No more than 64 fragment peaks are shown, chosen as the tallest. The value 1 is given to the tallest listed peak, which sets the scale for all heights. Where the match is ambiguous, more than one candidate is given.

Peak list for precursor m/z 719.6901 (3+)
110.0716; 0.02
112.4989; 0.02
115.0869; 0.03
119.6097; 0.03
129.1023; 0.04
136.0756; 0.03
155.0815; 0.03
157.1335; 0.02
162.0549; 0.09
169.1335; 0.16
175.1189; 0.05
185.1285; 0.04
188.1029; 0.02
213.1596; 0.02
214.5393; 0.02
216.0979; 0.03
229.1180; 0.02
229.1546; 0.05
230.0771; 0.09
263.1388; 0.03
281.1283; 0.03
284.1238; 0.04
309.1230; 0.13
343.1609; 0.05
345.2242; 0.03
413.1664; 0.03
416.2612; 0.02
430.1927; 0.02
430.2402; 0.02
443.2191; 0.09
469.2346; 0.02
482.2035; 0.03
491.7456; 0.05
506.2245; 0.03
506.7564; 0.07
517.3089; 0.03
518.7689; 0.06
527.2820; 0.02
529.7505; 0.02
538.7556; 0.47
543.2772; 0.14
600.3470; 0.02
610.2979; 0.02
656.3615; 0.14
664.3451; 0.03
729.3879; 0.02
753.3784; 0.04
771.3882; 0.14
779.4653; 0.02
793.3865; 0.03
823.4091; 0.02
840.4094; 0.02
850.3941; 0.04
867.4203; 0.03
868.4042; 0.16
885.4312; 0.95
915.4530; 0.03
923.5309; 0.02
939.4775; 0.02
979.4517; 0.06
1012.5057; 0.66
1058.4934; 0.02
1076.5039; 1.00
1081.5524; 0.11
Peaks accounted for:
175.1189 → y1 +R
345.2242 → y3 +GI
416.2612 → y4 +A
517.3089 → y5 +T
664.3451 → y6 +M(+15.99)
793.3865 → y7 +E
979.4517 → y9 +GE
1076.5039 → y10 +P
538.7556 → y10++
430.1927 → b4
543.2772 → b5 +L
656.3615 → b6 +L
771.3882 → b7 +D
885.4312 → b8 +N
443.2191 → b8++
491.7456 → b9++ +P
1081.5524 → b10 +V
600.3470 → y6-CH4SO
729.3879 → y7-CH4SO
915.4530 → y9-CH4SO
1012.5057 → y10-CH4SO
1058.4934 → y10-H2O
506.7564 → y10-CH4SO++
529.7505 → y10-H2O++
413.1664 → b4-NH3
263.1388 → b5-H2O++
753.3784 → b7-H2O
867.4203 → b8-H2O
868.4042 → b8-NH3
155.0815 → internal PG
157.1335 → internal AL-CO
185.1285 → internal AL
229.1180 → internal LD
230.0771 → internal DN
284.1238 → internal PGE
343.1609 → internal LDN
Candidate sequences:
  KDDALLDNPVPGEEM(+15.99)TAGIR - high, 99%
Molecular formula: C90H149N25O34S | Bond coverage: 14 of 19 | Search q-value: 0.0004 | Source protein: Type 4 apparatus protein DotM (dotM, Q5ZYC7) | Measured neutral mass: 2156.048 Da

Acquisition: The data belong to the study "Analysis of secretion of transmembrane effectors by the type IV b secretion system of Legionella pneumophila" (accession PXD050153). Taxonomy: Legionella pneumophila. Protein cleavage by trypsin. Spectra were acquired by HCD fragmentation; the instrument was Q Exactive.